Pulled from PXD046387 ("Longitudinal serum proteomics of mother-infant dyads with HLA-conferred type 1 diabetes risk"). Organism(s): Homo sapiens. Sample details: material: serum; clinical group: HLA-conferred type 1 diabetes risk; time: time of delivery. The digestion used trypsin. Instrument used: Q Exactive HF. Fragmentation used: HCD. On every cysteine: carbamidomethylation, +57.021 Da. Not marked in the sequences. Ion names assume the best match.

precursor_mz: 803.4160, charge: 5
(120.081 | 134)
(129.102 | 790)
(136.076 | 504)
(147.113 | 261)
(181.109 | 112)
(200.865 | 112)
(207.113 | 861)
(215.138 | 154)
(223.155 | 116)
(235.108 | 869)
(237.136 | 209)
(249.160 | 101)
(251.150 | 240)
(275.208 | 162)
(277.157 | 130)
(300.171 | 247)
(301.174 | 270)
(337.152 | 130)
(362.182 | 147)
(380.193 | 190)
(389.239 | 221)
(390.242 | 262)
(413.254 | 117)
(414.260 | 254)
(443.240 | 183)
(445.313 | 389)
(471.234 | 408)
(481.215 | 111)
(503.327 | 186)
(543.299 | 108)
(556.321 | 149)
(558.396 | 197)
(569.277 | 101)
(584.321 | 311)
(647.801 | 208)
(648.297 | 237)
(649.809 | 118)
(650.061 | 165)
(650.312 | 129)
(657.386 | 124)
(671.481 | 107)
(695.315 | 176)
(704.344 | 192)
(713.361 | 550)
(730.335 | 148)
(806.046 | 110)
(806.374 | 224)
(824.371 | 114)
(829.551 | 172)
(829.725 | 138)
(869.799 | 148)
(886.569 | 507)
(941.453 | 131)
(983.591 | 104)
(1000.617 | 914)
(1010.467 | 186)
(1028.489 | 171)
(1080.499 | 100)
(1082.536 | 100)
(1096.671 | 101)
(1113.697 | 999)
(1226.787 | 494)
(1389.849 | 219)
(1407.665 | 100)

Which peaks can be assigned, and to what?
147.113 (y1), 275.208 (y2), 445.313 (y4), 558.396 (y5), 671.481 (y6), 829.551 (y8), 886.569 (y9), 1000.617 (y10), 1113.697 (y11), 1226.787 (y12), 1389.849 (y13), 235.108 (b2), 471.234 (b4), 584.321 (b5), 713.361 (b6), 941.453 (b8), 1028.489 (b9), 647.801 (b11++), 1407.665 (b12), 704.344 (b12++), 730.335 (b19+++), 806.046 (b21+++), 829.725 (b22+++), 129.102 (y1-H2O), 983.591 (y10-NH3), 1096.671 (y11-NH3), 1010.467 (b9-H2O), 207.113 (a2), 443.240 (a4), 556.321 (a5), 215.138 (internal TL), 223.155 (internal HL-CO), 237.136 (internal VH), 249.160 (internal YI-CO), 251.150 (internal HL), 277.157 (internal YI), 362.182 (internal HLE-H2O), 380.193 (internal HLE), 390.242 (internal YIL), 695.315 (internal PMSHEL), 120.081 (immonium F), 136.076 (immonium Y), 648.297 (b11++ isotope), 806.374 (b21+++ isotope)

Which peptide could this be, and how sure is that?
SFVHLEPMSHELPCGHTQTVQAHYILNGGTLLGLKK
P(correct): 99%

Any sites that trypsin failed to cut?
1 missed: after K35.

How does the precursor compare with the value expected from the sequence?
Theoretical m/z = 803.4163, thus error = -0.4 ppm.

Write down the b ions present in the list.
b2, b4, b5, b6, b8, b9, b11, b12, b19, b21 and b22.